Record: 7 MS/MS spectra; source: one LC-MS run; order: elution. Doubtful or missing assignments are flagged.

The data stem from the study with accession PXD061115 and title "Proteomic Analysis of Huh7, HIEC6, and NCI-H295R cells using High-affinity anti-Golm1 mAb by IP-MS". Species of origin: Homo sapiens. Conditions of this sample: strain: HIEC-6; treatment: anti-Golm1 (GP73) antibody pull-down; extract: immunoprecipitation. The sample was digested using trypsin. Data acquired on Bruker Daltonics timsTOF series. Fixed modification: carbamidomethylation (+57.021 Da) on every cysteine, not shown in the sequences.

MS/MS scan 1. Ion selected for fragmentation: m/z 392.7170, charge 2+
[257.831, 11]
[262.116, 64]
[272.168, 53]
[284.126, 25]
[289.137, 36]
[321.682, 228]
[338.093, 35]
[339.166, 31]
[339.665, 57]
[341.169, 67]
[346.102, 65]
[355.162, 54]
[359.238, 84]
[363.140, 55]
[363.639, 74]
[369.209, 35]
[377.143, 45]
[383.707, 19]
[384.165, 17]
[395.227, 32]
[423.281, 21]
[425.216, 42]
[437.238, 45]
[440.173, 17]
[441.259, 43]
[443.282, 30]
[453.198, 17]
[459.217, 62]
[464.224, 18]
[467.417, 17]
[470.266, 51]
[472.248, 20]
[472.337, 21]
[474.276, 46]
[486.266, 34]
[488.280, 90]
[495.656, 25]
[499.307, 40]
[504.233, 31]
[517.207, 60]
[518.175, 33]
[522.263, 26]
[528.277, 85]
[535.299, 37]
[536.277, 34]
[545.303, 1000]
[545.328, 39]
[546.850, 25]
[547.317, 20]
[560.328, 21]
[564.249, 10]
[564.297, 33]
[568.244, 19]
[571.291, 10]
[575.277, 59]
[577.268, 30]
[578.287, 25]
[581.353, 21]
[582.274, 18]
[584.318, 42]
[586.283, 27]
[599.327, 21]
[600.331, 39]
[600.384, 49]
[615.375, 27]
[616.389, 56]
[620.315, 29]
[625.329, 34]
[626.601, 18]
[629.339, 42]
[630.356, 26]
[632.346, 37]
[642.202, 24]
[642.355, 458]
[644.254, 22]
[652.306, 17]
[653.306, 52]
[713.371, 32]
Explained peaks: 359.24: y3, 488.28: y4, 545.30: y5, 642.36: y6, 321.68: y6(2+), 528.28: y5-NH3, 625.33: y6-NH3, 284.13: int PGE, 355.16: int APGE
Peptide: AAPGEALR
Match confidence: 0.75

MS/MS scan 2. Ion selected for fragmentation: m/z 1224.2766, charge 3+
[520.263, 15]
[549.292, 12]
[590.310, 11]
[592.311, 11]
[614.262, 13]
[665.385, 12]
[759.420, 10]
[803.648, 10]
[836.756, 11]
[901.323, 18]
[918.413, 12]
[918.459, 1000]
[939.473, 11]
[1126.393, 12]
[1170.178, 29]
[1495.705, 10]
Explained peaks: -
Peptide: unassigned

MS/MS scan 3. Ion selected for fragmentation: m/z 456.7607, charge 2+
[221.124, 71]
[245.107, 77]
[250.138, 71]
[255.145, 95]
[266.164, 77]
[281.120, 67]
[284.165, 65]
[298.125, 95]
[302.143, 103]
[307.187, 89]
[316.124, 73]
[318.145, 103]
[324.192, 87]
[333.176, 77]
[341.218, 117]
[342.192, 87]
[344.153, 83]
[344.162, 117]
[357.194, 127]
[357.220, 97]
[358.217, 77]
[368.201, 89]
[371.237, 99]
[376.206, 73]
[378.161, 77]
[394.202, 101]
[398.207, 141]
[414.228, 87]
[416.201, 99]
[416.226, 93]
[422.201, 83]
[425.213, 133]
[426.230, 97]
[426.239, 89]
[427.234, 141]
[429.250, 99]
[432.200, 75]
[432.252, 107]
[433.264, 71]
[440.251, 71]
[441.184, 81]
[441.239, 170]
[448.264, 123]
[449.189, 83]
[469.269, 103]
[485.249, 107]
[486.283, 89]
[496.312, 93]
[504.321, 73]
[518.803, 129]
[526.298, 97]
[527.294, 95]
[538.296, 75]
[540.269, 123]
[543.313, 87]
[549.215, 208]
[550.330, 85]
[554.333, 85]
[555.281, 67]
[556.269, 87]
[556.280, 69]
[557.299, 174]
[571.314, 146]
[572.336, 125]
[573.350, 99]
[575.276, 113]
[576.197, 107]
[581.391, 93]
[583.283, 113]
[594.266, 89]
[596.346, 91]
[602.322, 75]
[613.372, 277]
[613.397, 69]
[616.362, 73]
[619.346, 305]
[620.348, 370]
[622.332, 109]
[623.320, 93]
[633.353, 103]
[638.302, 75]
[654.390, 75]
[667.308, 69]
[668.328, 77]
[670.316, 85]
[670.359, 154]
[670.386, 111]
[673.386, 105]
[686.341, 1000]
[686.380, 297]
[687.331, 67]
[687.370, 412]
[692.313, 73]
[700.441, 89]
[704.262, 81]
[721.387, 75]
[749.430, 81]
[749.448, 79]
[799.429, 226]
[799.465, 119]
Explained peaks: -
Peptide: none found

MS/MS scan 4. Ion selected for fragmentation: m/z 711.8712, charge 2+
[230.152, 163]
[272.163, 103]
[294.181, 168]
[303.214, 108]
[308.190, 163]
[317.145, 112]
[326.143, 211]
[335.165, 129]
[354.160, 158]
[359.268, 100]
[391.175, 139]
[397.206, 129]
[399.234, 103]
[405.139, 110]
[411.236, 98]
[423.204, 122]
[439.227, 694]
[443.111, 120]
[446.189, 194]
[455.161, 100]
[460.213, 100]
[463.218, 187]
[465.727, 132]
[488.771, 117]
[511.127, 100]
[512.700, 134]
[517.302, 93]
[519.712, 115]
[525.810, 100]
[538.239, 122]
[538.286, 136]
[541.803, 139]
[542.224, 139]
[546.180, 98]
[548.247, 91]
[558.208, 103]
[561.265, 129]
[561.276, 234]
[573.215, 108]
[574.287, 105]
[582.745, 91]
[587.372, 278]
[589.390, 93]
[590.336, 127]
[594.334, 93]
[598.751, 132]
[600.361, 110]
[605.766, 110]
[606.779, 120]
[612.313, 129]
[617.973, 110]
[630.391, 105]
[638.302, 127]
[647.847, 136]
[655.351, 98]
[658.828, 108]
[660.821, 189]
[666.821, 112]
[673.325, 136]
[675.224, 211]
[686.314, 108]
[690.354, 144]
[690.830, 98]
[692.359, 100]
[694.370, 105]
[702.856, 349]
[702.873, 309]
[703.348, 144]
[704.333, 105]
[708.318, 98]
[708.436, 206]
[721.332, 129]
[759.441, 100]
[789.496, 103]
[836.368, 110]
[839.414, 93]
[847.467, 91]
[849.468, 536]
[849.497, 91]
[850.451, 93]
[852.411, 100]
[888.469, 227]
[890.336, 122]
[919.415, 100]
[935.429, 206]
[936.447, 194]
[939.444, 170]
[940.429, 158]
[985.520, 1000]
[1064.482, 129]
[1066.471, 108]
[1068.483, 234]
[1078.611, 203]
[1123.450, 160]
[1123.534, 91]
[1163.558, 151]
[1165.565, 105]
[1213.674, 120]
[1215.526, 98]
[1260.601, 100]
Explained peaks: 359.27: y3, 587.37: y5, 849.47: y7, 1078.61: y9, 590.34: y10(2+), 647.85: y11(2+), 446.19: b5, 574.29: b6, 836.37: b8, 935.43: b9, 1064.48: b10, 1163.56: b11, 703.35: b7-H2O, 704.33: b7-NH3, 702.87: prec-H2O(2+)
Peptide: AGDTTKFDVEVLK
Match confidence: 0.99
Monoisotopic mass: 1421.7402 Da; Share of listed intensity explained: 19%; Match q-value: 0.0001; Protein's organism: Homo sapiens

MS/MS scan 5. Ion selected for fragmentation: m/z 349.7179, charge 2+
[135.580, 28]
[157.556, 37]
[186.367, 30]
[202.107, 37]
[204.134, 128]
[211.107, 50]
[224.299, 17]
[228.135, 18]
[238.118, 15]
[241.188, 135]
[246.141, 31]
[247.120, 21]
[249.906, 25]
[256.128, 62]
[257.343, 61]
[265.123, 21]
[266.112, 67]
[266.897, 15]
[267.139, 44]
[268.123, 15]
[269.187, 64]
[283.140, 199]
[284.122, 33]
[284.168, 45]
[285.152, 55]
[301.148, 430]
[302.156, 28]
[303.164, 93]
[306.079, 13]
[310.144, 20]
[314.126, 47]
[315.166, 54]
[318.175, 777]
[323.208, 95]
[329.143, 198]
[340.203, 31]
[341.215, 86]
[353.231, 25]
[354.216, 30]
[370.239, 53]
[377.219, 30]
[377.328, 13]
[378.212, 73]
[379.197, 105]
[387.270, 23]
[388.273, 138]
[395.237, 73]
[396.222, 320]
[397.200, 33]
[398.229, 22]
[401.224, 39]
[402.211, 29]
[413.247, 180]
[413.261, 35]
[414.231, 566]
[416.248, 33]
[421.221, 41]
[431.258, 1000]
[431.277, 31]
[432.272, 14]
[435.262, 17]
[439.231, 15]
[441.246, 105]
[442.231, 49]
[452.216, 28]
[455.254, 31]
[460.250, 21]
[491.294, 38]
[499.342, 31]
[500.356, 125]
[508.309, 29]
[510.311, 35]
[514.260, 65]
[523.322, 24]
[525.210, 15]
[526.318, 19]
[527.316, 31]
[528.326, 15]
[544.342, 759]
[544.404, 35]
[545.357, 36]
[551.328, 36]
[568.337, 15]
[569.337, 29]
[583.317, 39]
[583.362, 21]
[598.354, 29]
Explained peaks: -
Peptide: unknown

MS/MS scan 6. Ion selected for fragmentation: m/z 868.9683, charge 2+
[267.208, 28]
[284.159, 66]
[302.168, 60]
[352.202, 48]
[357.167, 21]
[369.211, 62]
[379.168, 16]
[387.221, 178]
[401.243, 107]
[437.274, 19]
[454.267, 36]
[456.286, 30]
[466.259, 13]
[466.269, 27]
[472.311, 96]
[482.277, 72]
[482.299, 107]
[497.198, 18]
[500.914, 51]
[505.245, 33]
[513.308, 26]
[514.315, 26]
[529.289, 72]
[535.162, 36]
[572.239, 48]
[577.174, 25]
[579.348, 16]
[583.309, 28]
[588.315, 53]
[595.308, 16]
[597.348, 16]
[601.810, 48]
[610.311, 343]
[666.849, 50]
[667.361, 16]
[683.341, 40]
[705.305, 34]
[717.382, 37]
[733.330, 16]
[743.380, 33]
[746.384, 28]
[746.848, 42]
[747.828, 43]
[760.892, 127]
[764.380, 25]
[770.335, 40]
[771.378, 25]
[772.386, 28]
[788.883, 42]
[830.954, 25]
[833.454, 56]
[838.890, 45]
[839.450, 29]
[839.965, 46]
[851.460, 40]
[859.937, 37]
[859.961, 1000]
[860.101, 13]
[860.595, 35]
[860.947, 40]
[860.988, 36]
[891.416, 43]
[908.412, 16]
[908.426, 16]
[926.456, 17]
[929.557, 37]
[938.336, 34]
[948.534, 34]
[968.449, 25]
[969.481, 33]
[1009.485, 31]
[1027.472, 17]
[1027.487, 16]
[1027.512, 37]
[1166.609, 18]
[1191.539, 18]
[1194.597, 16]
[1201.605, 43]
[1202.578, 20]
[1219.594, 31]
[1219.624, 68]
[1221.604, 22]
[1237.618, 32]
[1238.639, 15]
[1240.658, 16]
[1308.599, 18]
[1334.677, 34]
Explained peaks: -
Peptide: unassigned

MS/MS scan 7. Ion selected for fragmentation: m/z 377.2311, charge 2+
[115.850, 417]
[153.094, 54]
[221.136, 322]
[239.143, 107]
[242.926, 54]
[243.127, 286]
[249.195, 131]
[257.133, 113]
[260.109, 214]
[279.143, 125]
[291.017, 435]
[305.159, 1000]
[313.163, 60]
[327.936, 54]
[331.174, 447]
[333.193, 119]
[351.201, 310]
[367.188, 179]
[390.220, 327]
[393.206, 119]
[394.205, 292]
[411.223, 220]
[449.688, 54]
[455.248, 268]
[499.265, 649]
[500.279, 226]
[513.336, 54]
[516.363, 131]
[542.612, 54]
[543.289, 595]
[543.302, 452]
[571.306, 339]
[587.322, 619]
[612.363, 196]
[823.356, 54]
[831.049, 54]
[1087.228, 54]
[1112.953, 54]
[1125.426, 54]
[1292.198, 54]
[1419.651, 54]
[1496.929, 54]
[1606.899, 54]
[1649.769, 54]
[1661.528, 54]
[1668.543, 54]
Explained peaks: -
Peptide: none found